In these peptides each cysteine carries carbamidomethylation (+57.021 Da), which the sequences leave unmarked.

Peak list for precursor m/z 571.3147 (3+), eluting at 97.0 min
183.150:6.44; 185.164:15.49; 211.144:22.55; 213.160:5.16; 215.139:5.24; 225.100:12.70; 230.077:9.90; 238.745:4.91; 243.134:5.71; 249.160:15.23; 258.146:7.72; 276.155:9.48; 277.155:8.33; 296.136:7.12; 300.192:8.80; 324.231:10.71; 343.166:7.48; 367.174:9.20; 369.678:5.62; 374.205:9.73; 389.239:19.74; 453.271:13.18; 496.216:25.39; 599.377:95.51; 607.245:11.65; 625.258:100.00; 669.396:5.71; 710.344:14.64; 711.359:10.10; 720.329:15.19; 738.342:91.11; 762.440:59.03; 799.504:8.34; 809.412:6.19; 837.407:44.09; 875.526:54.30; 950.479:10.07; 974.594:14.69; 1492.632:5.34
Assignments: internal PL-CO (183.150) | internal LV-CO (185.164) | internal PL (211.144) | internal LV (213.160) | internal EL-CO (215.139) | b2+ (225.100) | internal EL (243.134) | internal LY-CO (249.160) | y2-H2O+ (258.146) | y2+ (276.155) | internal LY (277.155) | b3+ (296.136) | y5++ (300.192) | internal PLL (324.231) | b4+ (367.174) | b7++ (369.678) | internal LYP (374.205) | y3+ (389.239) | internal PLLE (453.271) | b5+ (496.216) | y5+ (599.377) | b6-H2O+ (607.245) | b6+ (625.258) | a7+ (710.344) | b7-H2O+ (720.329) | b7+ (738.342) | y6+ (762.440) | a8+ (809.412) | b8+ (837.407) | y7+ (875.526) | y8+ (974.594)
Candidate peptides:
* HSAAEELVLYPLLEK	99%
PTMs: none
Calculated monoisotopic mass: 1710.9192 Da
Mass error: +1.8 ppm
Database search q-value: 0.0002
Protein's organism: Ramazzottius varieornatus
Measured neutral mass: 1710.922 Da

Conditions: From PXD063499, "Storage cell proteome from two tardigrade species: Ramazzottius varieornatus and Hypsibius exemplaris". Species in the dataset: Ramazzottius varieornatus and Hypsibius exemplaris. Conditions of this sample: material: storage cells; treatment: starved 48 h. The digesting enzyme was trypsin. The instrument was Orbitrap Exploris 480, and the fragmentation method was HCD.